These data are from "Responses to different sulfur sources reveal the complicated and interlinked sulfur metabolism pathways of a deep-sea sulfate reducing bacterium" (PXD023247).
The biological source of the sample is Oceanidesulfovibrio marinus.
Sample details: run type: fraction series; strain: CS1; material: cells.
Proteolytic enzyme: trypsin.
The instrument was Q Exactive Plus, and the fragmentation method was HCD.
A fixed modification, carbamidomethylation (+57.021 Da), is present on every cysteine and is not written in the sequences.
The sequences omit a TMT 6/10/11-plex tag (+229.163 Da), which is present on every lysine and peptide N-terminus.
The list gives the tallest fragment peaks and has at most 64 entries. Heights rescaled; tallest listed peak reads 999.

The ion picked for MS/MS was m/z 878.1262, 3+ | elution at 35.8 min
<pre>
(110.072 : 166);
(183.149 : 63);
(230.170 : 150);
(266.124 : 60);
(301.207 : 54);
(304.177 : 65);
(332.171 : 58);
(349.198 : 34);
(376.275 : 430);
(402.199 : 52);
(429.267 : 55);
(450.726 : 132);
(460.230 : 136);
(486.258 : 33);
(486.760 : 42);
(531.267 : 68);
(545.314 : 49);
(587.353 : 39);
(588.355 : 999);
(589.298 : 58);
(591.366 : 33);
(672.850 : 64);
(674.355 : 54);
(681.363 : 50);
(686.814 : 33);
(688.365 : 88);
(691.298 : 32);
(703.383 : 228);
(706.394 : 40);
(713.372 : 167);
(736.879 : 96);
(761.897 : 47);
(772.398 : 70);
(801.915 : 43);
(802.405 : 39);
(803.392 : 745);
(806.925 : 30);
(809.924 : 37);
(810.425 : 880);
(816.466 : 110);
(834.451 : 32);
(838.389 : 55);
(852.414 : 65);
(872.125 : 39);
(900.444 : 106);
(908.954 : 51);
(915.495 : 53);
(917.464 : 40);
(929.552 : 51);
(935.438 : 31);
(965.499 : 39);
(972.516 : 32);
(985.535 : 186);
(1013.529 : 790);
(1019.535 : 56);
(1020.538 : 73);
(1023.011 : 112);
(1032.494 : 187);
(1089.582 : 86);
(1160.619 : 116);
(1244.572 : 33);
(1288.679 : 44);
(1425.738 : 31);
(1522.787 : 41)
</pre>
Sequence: AQCVDPIPPHQACLIDPDK
Certainty: very high
Next best: n/a
Modifications: only the fixed ones | Elemental formula: C109[13C]8H188N28[15N]2O34S2 | Calculated mass: 2631.3555 Da | Backbone bonds with an ion: 17 of 18 | Neutral mass: 2631.357 Da
Fragment ions:
110.072 immonium H
230.170 tag ion
266.124 internal HQ
301.207 b1
332.171 internal PPH
376.275 y1
429.267 b2
460.230 internal PPHQ
531.267 internal PPHQA
588.355 y3
589.298 b3
672.850 b10++
688.365 b4
691.298 internal PPHQAC
703.383 y4
713.372 y10++
736.879 b11++
761.897 y11++
772.398 b12++
801.915 y12-NH3++
803.392 b5
810.425 y12++
816.466 y5
852.414 b13++
872.125 parent-H2O+++
900.444 b6
908.954 b14++
915.495 y14++
929.552 y6
965.499 b15++
985.535 a7
1013.529 b7
1023.011 b16++
1089.582 y7
1160.619 y8
1288.679 y9
1425.738 y10
1522.787 y11